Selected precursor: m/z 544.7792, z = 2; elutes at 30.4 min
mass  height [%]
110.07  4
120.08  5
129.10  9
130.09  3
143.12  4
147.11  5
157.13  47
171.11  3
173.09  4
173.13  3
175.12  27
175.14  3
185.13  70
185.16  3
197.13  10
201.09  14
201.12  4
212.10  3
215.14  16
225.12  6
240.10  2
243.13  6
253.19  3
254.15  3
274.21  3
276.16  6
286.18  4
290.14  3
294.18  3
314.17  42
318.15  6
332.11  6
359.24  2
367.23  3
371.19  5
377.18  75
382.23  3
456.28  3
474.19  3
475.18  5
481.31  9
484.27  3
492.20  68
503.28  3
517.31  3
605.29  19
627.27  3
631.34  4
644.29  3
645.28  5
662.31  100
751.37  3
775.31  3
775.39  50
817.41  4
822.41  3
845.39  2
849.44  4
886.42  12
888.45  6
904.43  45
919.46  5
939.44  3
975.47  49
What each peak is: y1 (175.12), y2 (290.14), y3 (377.18), y4 (492.20), y5 (605.29), y6 (662.31), y7 (775.39), y8 (904.43), y9 (975.47), b2 (185.13), b3 (314.17), b5 (484.27), y4-H2O (474.19), y4-NH3 (475.18), y6-H2O (644.29), y6-NH3 (645.28), y8-H2O (886.42), a2 (157.13), a3 (286.18), a5 (456.28), internal LG-CO (143.12), internal LG (171.11), internal AE-CO (173.09), internal AE (201.09), internal EL-CO (215.14), internal EL-H2O (225.12), internal EL (243.13), internal AELG (371.19)
Match: IAELGLN(deam)SDR
Assignment confidence: 99%
Formula: C45H77N13O18
Monoisotopic mass: 1087.5510 Da
Precursor mass error: -6.5 ppm
Precursor neutral mass: 1087.544 Da

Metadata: This sample is of Flavobacterium johnsoniae UW101 origin. Sample details: strain: UW101; material: soluble fraction; extract: SDS-PAGE gel bands, trypsin digest. Digested with trypsin. The experiment used Orbitrap Fusion Lumos as its mass spectrometer.